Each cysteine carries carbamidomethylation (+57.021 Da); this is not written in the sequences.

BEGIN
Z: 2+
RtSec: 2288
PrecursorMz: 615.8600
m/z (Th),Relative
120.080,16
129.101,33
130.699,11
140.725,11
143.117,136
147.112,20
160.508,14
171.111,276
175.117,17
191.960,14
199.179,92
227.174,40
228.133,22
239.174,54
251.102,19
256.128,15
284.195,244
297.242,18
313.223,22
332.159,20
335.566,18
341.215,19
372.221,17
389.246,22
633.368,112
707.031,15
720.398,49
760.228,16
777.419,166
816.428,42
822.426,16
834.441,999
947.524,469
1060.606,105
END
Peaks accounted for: y8 at 834.441; y9 at 947.524; b2 at 171.111; b3 at 284.195; y7 at 777.419; a2 at 143.117; y5 at 633.368; y10 at 1060.606; internal IL-CO at 199.179; y6 at 720.398; y8-H2O at 816.428; internal IL at 227.174; internal LGG at 228.133; y3 at 389.246; internal SPF at 332.159; internal ILGG at 341.215; y3-NH3 at 372.221; immonium F at 120.080
Candidate sequences: {"AVILGGSPFSVR[+28.0313]": "55%"}

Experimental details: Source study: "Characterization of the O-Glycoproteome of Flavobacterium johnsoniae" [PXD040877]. Source organism: Flavobacterium johnsoniae UW101. Proteins were subjected to digestion with trypsin. Data were collected on Orbitrap Fusion Lumos.